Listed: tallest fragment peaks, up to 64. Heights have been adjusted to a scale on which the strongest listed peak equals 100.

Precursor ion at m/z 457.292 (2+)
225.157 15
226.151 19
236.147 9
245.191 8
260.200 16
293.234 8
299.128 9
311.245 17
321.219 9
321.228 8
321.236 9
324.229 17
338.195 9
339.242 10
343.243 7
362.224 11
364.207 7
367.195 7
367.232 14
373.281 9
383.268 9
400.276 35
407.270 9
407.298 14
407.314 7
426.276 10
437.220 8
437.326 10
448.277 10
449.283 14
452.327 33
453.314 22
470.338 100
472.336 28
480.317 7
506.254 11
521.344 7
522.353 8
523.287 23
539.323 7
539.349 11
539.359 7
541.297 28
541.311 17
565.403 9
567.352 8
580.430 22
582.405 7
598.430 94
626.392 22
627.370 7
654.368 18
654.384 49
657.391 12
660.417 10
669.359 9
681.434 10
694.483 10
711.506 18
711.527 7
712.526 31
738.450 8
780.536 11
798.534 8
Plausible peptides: {"DSIKPLLK": 0.99}
PTMs: none
Chemical formula: C42H76N10O12
Share of listed intensity explained: 44%
Backbone bonds with an ion: 6 of 7
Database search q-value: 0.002
Protein match: Triple functional domain protein (TRIO, O75962)
Location: 136-143
Fragment annotation: 260.200 is y2 | 324.229 is internal-PLL | 339.242 is internal-IKP | 373.281 is y3 | 448.277 is precursor-H2O++ | 453.314 is y4-NH3 | 470.338 is y4 | 523.287 is b5-H2O | 541.297 is b5 | 598.430 is y5 | 626.392 is a6 | 654.384 is b6 | 694.483 is y6-NH3 | 711.506 is y6 | 780.536 is y7-H2O | 798.534 is y7

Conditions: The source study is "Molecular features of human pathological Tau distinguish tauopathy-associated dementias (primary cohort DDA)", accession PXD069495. The sample originates from Homo sapiens. Experimental condition: material: cerebral cortex; clinical group: chronic traumatic encephalopathy; extract: sarkosyl-insoluble fraction. Digested with trypsin. The spectra were recorded on timsTOF Pro.